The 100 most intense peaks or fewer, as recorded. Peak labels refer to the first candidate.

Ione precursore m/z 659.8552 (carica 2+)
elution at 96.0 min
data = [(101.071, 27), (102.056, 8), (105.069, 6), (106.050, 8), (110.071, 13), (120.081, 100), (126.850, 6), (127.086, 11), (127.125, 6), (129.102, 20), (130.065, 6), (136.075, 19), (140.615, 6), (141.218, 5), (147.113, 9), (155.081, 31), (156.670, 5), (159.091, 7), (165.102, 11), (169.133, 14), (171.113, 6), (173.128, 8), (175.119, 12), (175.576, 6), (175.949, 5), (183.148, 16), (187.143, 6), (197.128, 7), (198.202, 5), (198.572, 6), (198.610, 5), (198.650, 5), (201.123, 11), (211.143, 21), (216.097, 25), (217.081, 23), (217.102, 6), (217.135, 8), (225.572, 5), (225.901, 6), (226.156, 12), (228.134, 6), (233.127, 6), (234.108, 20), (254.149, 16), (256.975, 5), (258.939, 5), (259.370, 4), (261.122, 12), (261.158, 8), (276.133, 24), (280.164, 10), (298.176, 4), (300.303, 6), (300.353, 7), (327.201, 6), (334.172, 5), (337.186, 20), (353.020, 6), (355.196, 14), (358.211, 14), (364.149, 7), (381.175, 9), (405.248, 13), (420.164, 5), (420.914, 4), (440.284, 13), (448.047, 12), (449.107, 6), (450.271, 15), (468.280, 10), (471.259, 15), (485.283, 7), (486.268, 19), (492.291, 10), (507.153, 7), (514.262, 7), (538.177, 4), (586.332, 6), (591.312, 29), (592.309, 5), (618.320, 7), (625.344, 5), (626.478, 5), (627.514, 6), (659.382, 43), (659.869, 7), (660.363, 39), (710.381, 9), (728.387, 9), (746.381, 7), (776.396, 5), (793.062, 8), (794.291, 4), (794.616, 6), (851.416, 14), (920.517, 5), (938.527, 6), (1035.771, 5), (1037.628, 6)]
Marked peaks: y_1 106.050, y_2 234.108, y_3 381.175, y_5 591.312, y_7 851.416, b_2 155.081, b_3 254.149, b_4 355.196, b_5 468.280, b_7 728.387, b_9 938.527, y_2-H2O 216.097, y_2-NH3 217.081, y_3-NH3 364.149, b_4-H2O 337.186, b_5-H2O 450.271, b_7-H2O 710.381, b_9-H2O 920.517, a_2 127.086, a_3 226.156, a_4 327.201, a_5 440.284, int(PV-CO) 169.133, int(VT-CO) 173.128, int(IP-CO) 183.148, int(PV) 197.128, int(VT) 201.123, int(IP) 211.143, int(PY-CO) 233.127, int(PY) 261.122, int(LF) 261.158, int(FQ) 276.133, int(PVT-H2O) 280.164, int(PVT) 298.176, int(PLF) 358.211, int(IPYP) 471.259, int(PLFQ) 486.268, int(PYPLFQ) 746.381, imm Q 101.071, imm F 120.081, imm Y 136.075, y_2-H2O M+1 217.102
Candidate: GPVTIPYPLFQS
Assignment confidence: 99%
PTMs: none | Formula: C64H95N13O17 | Mass error: -0.8 ppm | Bonds covered: 8 of 11 | Source protein: General transcription factor II-I (GTF2I, P78347) | Protein positions: 381-392 | Taxon: Homo sapiens | Measured neutral mass: 1317.696 Da

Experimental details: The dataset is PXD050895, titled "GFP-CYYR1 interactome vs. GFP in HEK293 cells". Sample source (organism): Homo sapiens. The sample: strain: HEK293; material: cell lysate; extract: GFP-Trap affinity pull-down. Digested with trypsin. Fragmentation: HCD; instrument: Q Exactive HF-X.